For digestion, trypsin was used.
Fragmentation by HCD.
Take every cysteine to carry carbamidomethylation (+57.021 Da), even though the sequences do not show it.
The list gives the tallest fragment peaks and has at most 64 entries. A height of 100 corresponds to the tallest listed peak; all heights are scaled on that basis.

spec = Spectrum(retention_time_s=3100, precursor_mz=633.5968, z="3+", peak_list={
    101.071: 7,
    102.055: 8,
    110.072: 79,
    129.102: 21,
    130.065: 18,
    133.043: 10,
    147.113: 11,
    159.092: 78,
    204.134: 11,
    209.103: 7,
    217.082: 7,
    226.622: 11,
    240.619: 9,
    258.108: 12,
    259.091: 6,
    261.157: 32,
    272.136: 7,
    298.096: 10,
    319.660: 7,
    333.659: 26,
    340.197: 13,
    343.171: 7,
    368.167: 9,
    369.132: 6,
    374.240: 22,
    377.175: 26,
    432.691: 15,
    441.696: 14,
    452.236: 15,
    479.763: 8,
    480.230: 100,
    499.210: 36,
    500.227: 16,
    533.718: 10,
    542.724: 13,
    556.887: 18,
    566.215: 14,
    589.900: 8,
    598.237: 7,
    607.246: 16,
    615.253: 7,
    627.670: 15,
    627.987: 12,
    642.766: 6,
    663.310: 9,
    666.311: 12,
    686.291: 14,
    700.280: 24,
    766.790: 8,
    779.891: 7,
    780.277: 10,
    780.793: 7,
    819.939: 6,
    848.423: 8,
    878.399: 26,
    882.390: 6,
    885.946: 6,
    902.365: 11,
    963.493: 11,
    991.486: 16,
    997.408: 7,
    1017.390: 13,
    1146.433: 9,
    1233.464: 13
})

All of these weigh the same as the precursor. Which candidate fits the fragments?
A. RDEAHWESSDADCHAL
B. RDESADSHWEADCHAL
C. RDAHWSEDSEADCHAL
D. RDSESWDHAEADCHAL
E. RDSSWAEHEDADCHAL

C: RDAHWSEDSEADCHAL. Totals of matched b and y ions: 8 for A, 9 for B, 23 for C, 9 for D and 8 for E.

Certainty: 99%
Fragment ions: {"340.197": "y3 +HAL", "500.227": "y4 +C", "615.253": "y5 +D", "686.291": "y6 +A", "902.365": "y8 +SE", "1017.390": "y9 +D", "1146.433": "y10 +E", "1233.464": "y11 +S", "272.136": "b2 +RD", "343.171": "b3 +A", "480.230": "b4 +H", "240.619": "b4²⁺", "666.311": "b5 +W", "333.659": "b5²⁺", "377.175": "b6²⁺ +S", "882.390": "b7 +E", "441.696": "b7²⁺", "997.408": "b8 +D", "499.210": "b8²⁺", "542.724": "b9²⁺ +S", "607.246": "b10²⁺ +E", "642.766": "b11²⁺ +A", "700.280": "b12²⁺ +D", "368.167": "b6-H2O²⁺", "432.691": "b7-H2O²⁺", "533.718": "b9-H2O²⁺", "598.237": "b10-H2O²⁺", "452.236": "a4", "209.103": "int(AH)", "217.082": "int(SE)", "298.096": "int(CH)", "369.132": "int(CHA)", "102.055": "E immonium", "110.072": "H immonium", "133.043": "C(cam) immonium", "159.092": "W immonium"}